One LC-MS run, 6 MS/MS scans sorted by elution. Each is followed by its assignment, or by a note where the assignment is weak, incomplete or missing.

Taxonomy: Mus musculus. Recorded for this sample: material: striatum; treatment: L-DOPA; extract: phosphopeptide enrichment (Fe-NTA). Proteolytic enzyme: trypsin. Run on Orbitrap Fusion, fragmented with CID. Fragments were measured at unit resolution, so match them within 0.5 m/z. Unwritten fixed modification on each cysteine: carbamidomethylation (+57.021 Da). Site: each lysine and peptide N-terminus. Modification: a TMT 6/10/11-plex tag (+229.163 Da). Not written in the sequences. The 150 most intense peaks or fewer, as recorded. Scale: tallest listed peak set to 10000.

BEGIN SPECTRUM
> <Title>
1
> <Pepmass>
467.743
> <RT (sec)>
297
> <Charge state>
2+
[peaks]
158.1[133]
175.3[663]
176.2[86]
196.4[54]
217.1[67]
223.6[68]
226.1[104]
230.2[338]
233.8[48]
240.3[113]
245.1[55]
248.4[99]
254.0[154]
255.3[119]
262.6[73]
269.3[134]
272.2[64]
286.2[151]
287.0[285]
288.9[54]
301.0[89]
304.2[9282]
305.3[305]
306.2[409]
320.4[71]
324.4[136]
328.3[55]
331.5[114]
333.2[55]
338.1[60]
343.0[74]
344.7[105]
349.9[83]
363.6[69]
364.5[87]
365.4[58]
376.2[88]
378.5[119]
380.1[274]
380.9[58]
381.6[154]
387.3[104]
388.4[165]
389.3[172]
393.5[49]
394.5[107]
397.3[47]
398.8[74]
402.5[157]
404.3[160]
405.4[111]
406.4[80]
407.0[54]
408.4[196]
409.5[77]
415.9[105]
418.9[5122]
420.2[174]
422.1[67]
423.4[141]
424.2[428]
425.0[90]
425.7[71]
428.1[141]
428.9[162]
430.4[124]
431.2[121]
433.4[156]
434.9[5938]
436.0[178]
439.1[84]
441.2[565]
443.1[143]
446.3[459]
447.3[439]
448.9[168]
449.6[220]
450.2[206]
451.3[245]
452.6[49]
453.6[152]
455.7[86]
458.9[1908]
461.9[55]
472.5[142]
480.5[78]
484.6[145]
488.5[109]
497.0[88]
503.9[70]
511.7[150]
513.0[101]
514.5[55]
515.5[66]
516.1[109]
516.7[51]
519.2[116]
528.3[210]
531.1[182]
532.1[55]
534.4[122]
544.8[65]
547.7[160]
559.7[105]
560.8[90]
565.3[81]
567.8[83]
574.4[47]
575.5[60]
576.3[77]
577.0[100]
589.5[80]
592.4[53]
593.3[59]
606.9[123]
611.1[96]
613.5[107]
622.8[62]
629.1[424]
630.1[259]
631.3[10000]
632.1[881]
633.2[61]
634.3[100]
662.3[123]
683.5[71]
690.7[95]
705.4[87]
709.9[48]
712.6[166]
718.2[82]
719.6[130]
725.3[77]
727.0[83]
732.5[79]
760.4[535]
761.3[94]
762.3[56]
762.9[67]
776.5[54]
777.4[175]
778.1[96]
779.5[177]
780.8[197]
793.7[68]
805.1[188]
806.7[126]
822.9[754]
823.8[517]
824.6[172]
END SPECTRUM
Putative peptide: ASGADER
Confidence: 35%
Alternatives: another sequence or form - 65%
Peaks accounted for: {"175.3": "y1", "304.2": "y2", "418.9": "y3", "458.9": "precursor-H2O^2", "631.3": "b5", "632.1": "b5 isotope", "760.4": "b6", "761.3": "b6 isotope"}

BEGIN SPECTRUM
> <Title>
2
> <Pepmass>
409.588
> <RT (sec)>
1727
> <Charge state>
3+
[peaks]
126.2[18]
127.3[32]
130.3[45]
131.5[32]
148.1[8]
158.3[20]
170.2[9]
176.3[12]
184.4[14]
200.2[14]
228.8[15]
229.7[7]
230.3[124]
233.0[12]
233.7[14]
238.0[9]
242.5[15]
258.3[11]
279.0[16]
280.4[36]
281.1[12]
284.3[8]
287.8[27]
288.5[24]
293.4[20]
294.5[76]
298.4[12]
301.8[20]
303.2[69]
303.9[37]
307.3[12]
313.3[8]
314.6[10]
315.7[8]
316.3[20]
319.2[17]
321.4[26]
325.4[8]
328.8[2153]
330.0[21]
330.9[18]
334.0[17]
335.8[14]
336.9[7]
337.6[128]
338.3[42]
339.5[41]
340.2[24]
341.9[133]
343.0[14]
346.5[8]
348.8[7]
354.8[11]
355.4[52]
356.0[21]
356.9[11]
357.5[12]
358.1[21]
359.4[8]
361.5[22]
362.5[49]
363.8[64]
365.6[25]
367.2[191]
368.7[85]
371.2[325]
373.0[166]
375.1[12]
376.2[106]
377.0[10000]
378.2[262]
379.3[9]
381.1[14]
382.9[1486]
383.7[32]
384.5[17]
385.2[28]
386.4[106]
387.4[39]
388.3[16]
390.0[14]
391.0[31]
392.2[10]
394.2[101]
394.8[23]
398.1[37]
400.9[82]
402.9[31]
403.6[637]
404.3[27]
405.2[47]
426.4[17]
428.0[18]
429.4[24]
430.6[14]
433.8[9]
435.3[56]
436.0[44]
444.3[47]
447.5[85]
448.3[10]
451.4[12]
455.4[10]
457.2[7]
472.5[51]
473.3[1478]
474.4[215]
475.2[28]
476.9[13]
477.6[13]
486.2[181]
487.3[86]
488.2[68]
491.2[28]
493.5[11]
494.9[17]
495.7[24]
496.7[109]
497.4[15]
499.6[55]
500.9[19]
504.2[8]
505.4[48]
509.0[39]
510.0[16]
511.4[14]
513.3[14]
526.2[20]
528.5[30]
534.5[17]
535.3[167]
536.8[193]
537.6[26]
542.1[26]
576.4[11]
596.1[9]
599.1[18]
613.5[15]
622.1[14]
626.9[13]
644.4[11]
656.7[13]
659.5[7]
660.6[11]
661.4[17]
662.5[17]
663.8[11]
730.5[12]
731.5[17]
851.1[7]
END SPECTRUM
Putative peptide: unassigned

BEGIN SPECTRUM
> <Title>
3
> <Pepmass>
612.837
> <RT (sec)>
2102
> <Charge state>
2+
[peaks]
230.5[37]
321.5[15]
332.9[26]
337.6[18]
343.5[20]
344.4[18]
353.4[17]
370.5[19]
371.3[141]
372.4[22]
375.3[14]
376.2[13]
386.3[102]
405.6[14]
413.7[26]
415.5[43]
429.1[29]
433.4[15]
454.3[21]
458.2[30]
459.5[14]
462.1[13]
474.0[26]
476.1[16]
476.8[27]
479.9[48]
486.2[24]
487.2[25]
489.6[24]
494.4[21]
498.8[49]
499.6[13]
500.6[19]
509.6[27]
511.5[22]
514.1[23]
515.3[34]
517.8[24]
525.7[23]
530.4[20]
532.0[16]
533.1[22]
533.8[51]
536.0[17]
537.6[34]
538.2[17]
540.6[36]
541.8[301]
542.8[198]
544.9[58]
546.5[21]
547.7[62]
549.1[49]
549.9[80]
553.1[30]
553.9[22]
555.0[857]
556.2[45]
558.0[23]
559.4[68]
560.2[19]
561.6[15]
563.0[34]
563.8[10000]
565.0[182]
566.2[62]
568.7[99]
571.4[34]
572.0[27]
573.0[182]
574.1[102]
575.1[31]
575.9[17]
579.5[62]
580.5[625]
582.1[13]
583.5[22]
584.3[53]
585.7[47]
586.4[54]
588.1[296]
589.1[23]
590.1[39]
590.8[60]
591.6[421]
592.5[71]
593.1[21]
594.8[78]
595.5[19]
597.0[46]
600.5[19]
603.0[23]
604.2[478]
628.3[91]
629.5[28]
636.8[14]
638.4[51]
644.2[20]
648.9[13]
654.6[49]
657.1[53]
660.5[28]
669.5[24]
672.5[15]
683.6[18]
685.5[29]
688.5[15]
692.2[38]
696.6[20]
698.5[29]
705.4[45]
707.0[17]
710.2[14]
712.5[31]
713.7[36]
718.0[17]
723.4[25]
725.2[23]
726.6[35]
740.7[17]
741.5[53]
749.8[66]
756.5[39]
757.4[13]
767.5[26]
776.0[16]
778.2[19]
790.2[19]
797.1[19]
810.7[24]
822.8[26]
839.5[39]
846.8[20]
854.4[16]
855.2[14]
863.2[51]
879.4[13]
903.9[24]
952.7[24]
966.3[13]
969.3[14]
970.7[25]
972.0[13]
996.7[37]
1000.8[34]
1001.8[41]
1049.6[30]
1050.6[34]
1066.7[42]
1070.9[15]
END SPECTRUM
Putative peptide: no reliable match

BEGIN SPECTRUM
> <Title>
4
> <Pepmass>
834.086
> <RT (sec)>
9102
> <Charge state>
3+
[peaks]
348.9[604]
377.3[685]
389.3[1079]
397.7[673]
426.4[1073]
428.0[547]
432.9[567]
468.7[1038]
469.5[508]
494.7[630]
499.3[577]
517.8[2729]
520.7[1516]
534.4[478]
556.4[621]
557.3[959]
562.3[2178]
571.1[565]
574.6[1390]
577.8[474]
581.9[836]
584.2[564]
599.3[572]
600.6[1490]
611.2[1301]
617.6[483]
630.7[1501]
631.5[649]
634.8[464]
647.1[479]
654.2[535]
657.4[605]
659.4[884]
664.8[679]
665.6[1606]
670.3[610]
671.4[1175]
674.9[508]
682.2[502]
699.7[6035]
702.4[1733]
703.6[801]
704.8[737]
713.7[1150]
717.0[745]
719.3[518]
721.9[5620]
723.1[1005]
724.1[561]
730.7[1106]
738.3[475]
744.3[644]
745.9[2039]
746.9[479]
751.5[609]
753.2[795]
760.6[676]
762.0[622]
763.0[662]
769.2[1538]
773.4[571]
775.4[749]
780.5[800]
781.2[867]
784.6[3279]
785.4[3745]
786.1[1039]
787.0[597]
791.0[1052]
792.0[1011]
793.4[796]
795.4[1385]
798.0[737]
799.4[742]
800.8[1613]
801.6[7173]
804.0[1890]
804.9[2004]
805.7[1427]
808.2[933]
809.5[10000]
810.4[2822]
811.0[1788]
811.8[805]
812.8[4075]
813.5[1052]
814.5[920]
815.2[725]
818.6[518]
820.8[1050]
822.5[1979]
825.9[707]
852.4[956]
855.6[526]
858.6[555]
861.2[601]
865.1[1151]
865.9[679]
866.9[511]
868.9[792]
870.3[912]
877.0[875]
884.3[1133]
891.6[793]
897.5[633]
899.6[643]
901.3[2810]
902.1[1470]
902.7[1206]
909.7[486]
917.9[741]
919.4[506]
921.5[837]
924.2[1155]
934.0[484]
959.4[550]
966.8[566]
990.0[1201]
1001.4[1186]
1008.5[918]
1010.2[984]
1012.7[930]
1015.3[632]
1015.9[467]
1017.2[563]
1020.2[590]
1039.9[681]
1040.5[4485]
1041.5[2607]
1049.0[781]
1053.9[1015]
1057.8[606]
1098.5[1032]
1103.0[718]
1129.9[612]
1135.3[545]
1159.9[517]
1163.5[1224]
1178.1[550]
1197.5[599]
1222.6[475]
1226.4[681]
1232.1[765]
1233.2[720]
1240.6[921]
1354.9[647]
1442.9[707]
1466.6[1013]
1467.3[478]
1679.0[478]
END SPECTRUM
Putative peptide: RTS(+79.97)PAPDILSLPEDPCLGPR
Confidence: 75%
Alternatives: RT(+79.97)SPAPDILSLPEDPCLGPR - 5%; another sequence or form - 20%
Too few site-determining ions to place the modification firmly.
Source protein: Capping protein, Arp2/3 and myosin-I linker protein 2 (Carmil2, Q3V3V9)
Peaks accounted for (best match): {"468.7": "b7-H3PO4^2", "517.8": "b7^2", "556.4": "b3-H3PO4", "574.6": "b8^2", "581.9": "b9-H3PO4^2", "665.6": "b10-H2O^2", "699.7": "y6", "721.9": "b11-H2O^2", "730.7": "b12-H3PO4^2", "751.5": "b4", "801.6": "precursor-H3PO4^3", "822.5": "b5", "901.3": "b15-H3PO4^2 or b14^2", "924.2": "y17^2", "1040.5": "y9", "1041.5": "y9 isotope", "1163.5": "b19^2", "1240.6": "y11", "1679.0": "y15"}

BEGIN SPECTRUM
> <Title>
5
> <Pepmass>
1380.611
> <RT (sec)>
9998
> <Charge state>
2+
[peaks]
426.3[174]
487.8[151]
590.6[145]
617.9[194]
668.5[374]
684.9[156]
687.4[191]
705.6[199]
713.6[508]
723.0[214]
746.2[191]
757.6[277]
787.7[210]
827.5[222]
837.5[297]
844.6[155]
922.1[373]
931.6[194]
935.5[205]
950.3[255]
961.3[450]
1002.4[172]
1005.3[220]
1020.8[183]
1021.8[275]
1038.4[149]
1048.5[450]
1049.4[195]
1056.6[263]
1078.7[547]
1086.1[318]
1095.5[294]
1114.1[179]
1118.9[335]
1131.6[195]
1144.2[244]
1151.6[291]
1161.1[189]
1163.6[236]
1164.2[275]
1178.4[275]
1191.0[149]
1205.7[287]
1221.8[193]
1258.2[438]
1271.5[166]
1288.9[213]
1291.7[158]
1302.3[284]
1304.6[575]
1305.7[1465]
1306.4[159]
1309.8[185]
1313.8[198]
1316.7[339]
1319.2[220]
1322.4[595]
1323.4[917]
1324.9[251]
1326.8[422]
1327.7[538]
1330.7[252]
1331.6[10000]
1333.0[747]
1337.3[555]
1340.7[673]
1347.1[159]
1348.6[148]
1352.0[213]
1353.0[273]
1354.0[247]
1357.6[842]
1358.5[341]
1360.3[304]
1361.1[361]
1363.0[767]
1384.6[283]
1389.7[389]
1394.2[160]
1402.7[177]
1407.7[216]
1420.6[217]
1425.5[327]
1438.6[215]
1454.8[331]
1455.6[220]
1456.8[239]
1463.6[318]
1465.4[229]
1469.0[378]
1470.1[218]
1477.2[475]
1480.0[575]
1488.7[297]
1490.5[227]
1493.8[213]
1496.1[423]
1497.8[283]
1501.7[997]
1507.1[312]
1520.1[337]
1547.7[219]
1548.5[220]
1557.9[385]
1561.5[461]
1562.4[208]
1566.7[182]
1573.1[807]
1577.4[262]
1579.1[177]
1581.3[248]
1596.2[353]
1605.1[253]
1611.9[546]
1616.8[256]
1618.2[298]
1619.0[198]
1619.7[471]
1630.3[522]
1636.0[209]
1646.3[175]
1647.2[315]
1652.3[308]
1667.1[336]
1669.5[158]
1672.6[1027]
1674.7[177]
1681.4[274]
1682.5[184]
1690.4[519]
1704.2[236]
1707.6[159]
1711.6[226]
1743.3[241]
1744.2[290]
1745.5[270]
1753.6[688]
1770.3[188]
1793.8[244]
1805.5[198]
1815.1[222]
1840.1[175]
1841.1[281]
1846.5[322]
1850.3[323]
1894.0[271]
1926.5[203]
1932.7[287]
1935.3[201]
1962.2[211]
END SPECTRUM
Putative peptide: QILEMS(+79.97)AEEDNLEEDDTAVSGR
Confidence: 45%
Alternatives: another sequence or form - 55%
Peaks accounted for: {"713.6": "b4", "827.5": "b5-NH3", "1078.7": "y10", "1305.7": "y12", "1323.4": "b9-NH3", "1331.6": "precursor-H3PO4^2", "1340.7": "b9", "1357.6": "b10-H3PO4", "1358.5": "b10-H3PO4 isotope", "1438.6": "b10-NH3"}

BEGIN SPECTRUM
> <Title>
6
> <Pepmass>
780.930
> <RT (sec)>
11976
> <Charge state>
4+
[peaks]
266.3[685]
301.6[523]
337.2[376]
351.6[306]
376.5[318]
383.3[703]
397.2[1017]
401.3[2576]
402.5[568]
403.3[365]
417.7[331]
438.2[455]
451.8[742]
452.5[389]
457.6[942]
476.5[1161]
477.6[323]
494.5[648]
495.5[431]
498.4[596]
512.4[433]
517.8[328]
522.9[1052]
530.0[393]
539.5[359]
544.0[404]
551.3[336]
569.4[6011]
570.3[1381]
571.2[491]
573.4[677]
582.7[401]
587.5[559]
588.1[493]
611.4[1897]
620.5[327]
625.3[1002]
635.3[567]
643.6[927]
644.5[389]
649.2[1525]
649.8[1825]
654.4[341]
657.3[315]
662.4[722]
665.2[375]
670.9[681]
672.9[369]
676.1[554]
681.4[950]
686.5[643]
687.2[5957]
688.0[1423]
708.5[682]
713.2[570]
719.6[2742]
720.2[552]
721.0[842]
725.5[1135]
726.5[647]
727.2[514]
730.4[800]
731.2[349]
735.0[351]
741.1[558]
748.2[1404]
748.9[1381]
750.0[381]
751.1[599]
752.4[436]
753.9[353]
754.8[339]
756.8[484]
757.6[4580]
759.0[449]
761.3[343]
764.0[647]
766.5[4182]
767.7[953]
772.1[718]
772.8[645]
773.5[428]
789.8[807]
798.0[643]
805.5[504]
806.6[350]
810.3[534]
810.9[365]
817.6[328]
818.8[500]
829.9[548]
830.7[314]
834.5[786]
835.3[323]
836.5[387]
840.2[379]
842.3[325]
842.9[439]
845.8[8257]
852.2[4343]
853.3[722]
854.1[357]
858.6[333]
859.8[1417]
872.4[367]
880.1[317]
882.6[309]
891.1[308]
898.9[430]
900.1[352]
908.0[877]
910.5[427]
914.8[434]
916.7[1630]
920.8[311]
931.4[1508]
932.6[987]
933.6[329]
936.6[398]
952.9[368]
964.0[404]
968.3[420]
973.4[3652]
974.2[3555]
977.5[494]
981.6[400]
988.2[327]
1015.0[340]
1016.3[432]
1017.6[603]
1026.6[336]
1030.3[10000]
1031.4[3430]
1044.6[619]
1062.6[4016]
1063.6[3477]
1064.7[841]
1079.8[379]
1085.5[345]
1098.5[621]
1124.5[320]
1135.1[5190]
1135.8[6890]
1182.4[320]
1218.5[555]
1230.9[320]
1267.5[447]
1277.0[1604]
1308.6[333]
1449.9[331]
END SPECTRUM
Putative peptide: KPS(+79.97)PTQAAETPALDLPLPSVPAPATL
Confidence: 80%
Alternatives: KPSPT(+79.97)QAAETPALDLPLPSVPAPATL - 5%; another sequence or form - 15%
Too few site-determining ions to place the modification firmly.
Source protein: Negative elongation factor B (Nelfb, Q8C4Y3)
Peaks accounted for (best match): {"401.3": "y4", "476.5": "b5-H3PO4^2", "569.4": "y6", "570.3": "y6 isotope", "587.5": "b1", "611.4": "b8-H3PO4^2", "625.3": "b7^2", "852.2": "y9", "853.3": "y9 isotope", "859.8": "b12^2", "931.4": "b4-NH3", "932.6": "b4-NH3 isotope", "973.4": "b14^2", "1030.3": "b15^2", "1062.6": "y11", "1135.1": "b17^2 or b18-H3PO4^2", "1277.0": "b20^2"}